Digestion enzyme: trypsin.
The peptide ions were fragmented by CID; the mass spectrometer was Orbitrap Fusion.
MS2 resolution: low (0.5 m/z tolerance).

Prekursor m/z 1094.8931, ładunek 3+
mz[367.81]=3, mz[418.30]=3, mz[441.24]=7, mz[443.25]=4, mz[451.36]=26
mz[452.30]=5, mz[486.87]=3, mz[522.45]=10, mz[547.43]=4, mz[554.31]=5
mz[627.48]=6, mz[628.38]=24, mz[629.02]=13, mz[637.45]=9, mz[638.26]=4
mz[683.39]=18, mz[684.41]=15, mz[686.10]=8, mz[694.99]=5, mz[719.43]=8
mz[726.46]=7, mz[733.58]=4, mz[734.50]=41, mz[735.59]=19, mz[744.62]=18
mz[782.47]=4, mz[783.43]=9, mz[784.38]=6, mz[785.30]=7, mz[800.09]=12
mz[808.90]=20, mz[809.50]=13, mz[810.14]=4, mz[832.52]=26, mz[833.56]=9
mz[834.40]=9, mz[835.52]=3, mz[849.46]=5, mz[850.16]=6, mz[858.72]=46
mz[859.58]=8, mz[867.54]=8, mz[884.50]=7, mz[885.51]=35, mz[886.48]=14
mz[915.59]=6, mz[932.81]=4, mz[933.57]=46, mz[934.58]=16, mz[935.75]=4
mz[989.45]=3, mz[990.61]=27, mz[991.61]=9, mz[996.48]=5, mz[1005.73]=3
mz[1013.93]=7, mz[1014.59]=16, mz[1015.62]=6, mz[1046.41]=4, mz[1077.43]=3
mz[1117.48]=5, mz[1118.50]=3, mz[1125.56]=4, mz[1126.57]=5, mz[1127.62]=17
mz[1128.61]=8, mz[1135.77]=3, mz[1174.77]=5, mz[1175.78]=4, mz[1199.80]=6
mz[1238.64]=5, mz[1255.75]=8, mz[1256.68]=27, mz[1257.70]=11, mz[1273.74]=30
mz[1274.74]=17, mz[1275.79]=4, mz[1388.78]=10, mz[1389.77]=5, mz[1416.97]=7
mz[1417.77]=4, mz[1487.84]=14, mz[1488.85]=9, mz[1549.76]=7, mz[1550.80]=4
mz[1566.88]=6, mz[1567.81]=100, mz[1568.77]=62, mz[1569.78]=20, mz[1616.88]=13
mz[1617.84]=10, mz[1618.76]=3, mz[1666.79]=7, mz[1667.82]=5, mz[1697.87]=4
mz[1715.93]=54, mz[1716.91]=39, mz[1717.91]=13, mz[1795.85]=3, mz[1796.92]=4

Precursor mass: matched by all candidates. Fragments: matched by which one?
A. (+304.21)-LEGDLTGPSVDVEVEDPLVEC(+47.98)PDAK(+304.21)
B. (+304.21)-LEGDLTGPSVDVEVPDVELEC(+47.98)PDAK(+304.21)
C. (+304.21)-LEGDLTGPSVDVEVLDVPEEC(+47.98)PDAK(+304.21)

Result: B, (+304.21)-LEGDLTGPSVDVEVPDVELEC(+47.98)PDAK(+304.21).

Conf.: probable
Peak annotations: y4^2 (367.81); b1 (418.30); y5^2 (443.25); y1 (451.36); y1 iso1 (452.30); y2 (522.45); b2 (547.43); y8^2 (629.02); y3 (637.45); y3 iso1 (638.26); b4 (719.43); y4 (734.50); y4 iso1 (735.59); b12^2 (744.62); b13-H2O^2 (800.09); b13^2 (808.90); b5 (832.52); b5 iso1 (833.56); y12^2 (834.40); b14^2 (858.72); y5-H2O (867.54); y5 (885.51); y5 iso1 (886.48); b6-H2O (915.59); b6 (933.57); b6 iso1 (934.58); b7 (990.61); b7 iso1 (991.61); y6 (1014.59); y6 iso1 (1015.62); y7 (1127.62); y7 iso1 (1128.61); b9 (1174.77); b20^2 (1199.80); y8-H2O (1238.64); b10-H2O (1255.75); y8 (1256.68); y8 iso1 (1257.70); b10 (1273.74); b10 iso1 (1274.74); b11 (1388.78); b11 iso1 (1389.77); b12 (1487.84); b12 iso1 (1488.85); y11-H2O (1549.76); y11 (1567.81); y11 iso1 (1568.77); b13 (1616.88); b13 iso1 (1617.84); y12 (1666.79); y12 iso1 (1667.82); b14 (1715.93); b14 iso1 (1716.91); y13 (1795.85); y13 iso1 (1796.92)